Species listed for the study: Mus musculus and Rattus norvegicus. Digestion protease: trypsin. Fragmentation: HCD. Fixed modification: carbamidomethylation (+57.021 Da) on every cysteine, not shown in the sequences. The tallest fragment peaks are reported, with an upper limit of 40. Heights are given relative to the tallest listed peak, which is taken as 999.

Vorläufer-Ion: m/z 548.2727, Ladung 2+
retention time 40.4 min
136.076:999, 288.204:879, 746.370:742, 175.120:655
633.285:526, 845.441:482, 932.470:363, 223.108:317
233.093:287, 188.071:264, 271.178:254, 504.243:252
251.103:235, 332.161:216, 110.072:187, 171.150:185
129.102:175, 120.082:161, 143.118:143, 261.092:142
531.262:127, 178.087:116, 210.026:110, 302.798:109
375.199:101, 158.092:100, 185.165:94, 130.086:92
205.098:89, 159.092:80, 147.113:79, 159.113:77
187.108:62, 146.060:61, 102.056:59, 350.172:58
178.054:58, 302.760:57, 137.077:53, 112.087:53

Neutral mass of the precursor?
1094.531 Da, the result of (m/z minus 1.00728) times 2.

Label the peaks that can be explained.
Imm-Y 136.076, y6 746.370, y1 175.120, y5 633.285, y7 845.441, y8 932.470, a2 223.108, b2-H2O 233.093, y4 504.243, b2 251.103, b3-H2O 332.161, y3 375.199, y1-NH3 158.092, int. SV-CO 159.113, int. SV 187.108, Imm-E 102.056, b3 350.172, Imm-R-NH3 112.087

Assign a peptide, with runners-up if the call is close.
YSVLEEAER
Posterior probability: 99%

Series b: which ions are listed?
b2 and b3.